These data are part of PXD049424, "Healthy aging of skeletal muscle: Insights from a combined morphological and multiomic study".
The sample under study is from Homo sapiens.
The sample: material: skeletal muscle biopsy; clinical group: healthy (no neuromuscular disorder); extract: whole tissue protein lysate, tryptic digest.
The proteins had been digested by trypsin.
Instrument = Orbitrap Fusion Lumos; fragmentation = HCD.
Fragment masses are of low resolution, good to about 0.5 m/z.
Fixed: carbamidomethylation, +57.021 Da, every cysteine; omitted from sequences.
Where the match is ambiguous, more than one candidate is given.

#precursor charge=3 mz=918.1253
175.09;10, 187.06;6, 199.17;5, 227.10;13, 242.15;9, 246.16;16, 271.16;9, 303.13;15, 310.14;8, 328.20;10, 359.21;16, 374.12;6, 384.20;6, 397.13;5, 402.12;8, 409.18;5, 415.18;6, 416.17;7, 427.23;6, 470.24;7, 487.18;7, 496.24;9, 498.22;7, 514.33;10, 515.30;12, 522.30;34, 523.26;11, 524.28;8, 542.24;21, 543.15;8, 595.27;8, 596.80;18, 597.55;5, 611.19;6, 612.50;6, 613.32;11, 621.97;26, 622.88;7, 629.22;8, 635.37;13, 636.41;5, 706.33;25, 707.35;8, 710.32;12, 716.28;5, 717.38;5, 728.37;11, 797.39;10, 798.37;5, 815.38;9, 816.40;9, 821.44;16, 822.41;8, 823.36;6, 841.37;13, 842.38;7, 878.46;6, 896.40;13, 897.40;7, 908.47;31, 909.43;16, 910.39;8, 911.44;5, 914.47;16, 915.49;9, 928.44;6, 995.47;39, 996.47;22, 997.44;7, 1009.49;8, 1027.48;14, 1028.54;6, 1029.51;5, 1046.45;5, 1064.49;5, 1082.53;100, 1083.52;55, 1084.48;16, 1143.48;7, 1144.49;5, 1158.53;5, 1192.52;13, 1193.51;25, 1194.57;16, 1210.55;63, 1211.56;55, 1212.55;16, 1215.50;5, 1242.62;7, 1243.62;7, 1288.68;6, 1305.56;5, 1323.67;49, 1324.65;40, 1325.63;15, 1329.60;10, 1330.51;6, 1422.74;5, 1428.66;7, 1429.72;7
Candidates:
  VSPETVDSVIMGN(deam)VLQSSSDAIYLAR, tentative
  VSPETVDSVIMGNVLQSSSDAIYLAR as its M+1 isotope, speculative
  VSPETVDSVIMGNVLQ(deam)SSSDAIYLAR, speculative
Protein match: 3-ketoacyl-CoA thiolase, mitochondrial (ACAA2, P42765); Protein positions: 46-71; Neutral mass: 2751.354 Da
Interpreted peaks (top candidate):
* 175.09 = y_1
* 187.06 = b_2
* 246.16 = y_2
* 359.21 = y_3
* 496.24 = b_5-H2O
* 498.22 = y_9++
* 514.33 = b_5
* 522.30 = y_4
* 523.26 = y_4 isotope
* 595.27 = b_6-H2O
* 613.32 = b_6
* 635.37 = y_5
* 636.41 = y_5 isotope
* 706.33 = y_6 or b_14-H2O++
* 710.32 = b_7-H2O
* 728.37 = b_7
* 797.39 = b_8-H2O
* 798.37 = b_8-H2O isotope
* 815.38 = b_8
* 821.44 = y_7
* 822.41 = y_7 isotope
* 896.40 = b_9-H2O
* 897.40 = b_9-H2O isotope
* 908.47 = y_8
* 909.43 = y_8 isotope
* 914.47 = b_9
* 915.49 = b_9 isotope
* 995.47 = y_9
* 996.47 = y_9 isotope
* 1009.49 = b_10-H2O
* 1027.48 = b_10
* 1028.54 = b_10 isotope
* 1064.49 = y_10-H2O
* 1082.53 = y_10
* 1083.52 = y_10 isotope
* 1158.53 = b_11
* 1192.52 = y_11-H2O
* 1193.51 = y_11-NH3
* 1194.57 = y_11-NH3 isotope
* 1210.55 = y_11
* 1211.56 = y_11 isotope
* 1215.50 = b_12
* 1323.67 = y_12
* 1324.65 = y_12 isotope
* 1422.74 = y_13
* 1429.72 = b_14